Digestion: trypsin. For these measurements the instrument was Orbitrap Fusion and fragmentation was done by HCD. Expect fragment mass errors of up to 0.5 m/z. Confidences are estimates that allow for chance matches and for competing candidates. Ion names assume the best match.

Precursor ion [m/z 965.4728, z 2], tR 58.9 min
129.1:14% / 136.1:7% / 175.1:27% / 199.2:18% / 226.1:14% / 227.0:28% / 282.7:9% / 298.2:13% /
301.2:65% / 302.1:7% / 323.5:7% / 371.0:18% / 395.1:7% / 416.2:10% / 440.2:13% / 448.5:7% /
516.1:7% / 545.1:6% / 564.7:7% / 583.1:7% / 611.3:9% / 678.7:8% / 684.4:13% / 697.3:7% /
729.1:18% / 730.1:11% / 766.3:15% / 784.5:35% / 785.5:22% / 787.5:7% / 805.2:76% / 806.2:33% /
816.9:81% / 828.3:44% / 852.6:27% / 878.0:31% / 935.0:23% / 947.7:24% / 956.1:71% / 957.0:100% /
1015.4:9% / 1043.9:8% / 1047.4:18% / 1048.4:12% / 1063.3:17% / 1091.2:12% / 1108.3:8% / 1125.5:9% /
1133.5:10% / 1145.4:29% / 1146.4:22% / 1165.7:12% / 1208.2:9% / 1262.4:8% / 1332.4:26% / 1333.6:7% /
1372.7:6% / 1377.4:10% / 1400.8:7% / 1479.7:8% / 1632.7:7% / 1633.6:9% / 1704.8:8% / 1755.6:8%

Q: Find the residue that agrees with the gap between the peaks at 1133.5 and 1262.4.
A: The residue mass of glutamate (E) is 129.0, which matches the gap of 128.9.

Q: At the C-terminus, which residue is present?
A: Lysine, symbol K.

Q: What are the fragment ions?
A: 301.2 [y3], 416.2 [y4], 545.1 [y5], 805.2 [y7], 1133.5 [y10], 1262.4 [y11], 1377.4 [y12], 1632.7 [y15], 816.9 [y15²⁺], 852.6 [y16²⁺], 227.0 [b2], 298.2 [b3], 395.1 [b4], 1125.5 [b11], 129.1 [y1-H2O], 1015.4 [y9-NH3], 1108.3 [b11-NH3], 199.2 [a2], 1755.6 [a17], 956.1 [precursor-H2O²⁺], 136.1 [immonium Y], 806.2 [y7 iso1]

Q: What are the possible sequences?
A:
1. LIAPGTDETQVPYEDPGK [near certain]

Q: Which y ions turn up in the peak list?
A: y3, y4, y5, y7, y10, y11, y12, y15 and y16.

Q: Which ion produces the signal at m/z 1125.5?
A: The peak at m/z 1125.5 belongs to b11, i.e. the first 11 residues (LIAPGTDETQV), charge 1+.

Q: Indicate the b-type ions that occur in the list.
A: b2, b3, b4 and b11.